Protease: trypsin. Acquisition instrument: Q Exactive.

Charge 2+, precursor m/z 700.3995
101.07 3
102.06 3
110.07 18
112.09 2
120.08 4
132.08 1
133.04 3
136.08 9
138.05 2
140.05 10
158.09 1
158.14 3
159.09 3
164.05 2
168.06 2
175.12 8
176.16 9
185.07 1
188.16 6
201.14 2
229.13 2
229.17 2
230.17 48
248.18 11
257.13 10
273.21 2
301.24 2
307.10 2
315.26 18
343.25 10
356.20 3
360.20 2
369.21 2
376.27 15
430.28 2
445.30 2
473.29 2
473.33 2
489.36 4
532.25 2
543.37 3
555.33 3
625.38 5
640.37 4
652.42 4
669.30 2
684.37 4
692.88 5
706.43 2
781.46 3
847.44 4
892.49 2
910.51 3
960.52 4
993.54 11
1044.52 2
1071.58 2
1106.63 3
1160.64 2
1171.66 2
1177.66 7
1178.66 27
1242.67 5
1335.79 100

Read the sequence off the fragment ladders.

The neutral mass is 1398.784 Da for the 2+ precursor at m/z 700.3995.

From the C-terminus, the y series, with water plus one proton (19.018) as its origin:
y1 376.27: +357.25 = K(+229.16)
y2 489.36: +113.09 = L/I
y3 652.42: +163.06 = Y
y4 781.46: +129.04 = E
y5 910.51: +129.05 = E
The last y ion falls 489.28 short of MH+, which corresponds to a gap consistent with L/I + M(+15.99), or P + Y, after taking off the terminal +229.16

So far the sequence reads <489.28>EEYLK[+229.1629], with masses in place of the unread parts. I and L are not distinguished.

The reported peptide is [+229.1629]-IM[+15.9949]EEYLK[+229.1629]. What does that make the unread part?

- [+229.1629]-IM[+15.9949]: calculated 489.282, observed 489.28
Peptide mass: 1398.783 Da (calculated).

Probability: 99%
What each peak is:
102.06,imm E
136.08,imm Y
230.17,cleaved tag
315.26,a1
343.25,b1
376.27,y1
489.36,y2
555.33,b3-64
652.42,y3
684.37,b4-64
781.46,y4
847.44,b5-64
892.49,y5-18
910.51,y5
960.52,b6-64
993.54,y6-64